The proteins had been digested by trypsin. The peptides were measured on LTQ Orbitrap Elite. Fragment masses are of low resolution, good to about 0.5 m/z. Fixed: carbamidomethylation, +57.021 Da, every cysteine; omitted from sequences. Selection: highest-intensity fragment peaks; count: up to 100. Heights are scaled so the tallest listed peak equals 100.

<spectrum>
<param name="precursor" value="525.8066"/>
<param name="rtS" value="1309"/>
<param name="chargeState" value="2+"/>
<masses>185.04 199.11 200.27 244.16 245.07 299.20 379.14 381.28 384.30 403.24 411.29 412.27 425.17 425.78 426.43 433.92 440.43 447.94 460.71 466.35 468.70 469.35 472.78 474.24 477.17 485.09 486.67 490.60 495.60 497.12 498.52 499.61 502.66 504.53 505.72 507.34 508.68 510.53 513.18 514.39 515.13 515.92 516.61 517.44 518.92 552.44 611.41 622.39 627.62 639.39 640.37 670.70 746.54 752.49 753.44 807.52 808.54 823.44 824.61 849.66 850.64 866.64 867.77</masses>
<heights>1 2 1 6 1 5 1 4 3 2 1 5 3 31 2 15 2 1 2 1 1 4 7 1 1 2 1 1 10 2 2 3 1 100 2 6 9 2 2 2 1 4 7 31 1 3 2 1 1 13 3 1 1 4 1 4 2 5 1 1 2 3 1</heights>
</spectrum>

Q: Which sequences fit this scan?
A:
* LANLSK[+43.0058]HPK, probability 90%

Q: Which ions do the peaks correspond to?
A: y7++ = 433.92 | y5 = 639.39 | y2 = 244.16 | b3 = 299.20 | b4 = 412.27 | b7 = 807.52 | y8++ = 469.35 | y3 = 381.28 | y6 = 752.49 | y5 iso1 = 640.37 | a4 = 384.30 | y4 = 552.44 | y7 = 866.64 | b7 iso1 = 808.54 | y6 iso1 = 753.44 | y7 iso1 = 867.77

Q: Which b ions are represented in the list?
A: b3, b4 and b7.